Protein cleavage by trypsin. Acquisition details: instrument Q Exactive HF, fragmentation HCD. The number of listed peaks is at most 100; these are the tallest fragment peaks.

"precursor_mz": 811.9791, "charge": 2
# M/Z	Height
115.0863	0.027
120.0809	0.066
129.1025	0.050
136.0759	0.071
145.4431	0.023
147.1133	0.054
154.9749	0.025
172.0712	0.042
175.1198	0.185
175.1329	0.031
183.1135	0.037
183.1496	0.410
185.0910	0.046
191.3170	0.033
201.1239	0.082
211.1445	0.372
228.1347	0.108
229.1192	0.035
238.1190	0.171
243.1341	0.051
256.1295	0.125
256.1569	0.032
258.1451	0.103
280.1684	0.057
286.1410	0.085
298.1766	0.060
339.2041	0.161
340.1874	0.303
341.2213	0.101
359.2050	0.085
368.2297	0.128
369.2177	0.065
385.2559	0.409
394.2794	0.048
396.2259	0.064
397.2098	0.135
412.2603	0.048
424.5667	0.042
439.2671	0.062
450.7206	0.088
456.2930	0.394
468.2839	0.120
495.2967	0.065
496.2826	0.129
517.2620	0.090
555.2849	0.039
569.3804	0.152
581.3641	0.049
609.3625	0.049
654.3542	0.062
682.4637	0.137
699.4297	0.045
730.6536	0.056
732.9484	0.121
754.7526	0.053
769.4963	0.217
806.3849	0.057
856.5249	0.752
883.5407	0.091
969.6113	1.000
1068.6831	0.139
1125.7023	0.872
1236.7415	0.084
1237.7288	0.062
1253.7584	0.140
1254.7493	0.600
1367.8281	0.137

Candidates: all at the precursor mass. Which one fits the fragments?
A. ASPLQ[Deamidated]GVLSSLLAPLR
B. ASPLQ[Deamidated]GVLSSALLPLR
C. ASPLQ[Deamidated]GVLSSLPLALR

Result: A, ASPLQ[Deamidated]GVLSSLLAPLR.

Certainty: very high, 99%
Fragment assignments: 175.12: y1, 385.26: y3, 456.29: y4, 569.38: y5, 682.46: y6, 769.50: y7, 856.52: y8, 969.61: y9, 1068.68: y10, 1125.70: y11, 1254.75: y12, 1367.83: y13, 732.95: y14++, 256.13: b3, 369.22: b4, 555.28: b6, 654.35: b7, 368.23: y3-NH3, 439.27: y4-NH3, 1236.74: y12-H2O, 1237.73: y12-NH3, 238.12: b3-H2O, 228.13: a3, 341.22: a4, 183.11: int(LS-H2O), 183.15: int(PL-CO), 185.09: int(SP), 201.12: int(LS), 211.14: int(PL), 243.13: int(LQ[Deamidated]), 280.17: int(SPL-H2O), 286.14: int(Q[Deamidated]GV), 298.18: int(SPL), 340.19: int(PLQ[Deamidated]), 397.21: int(PLQ[Deamidated]G), 496.28: int(PLQ[Deamidated]GV), 609.36: int(PLQ[Deamidated]GVL)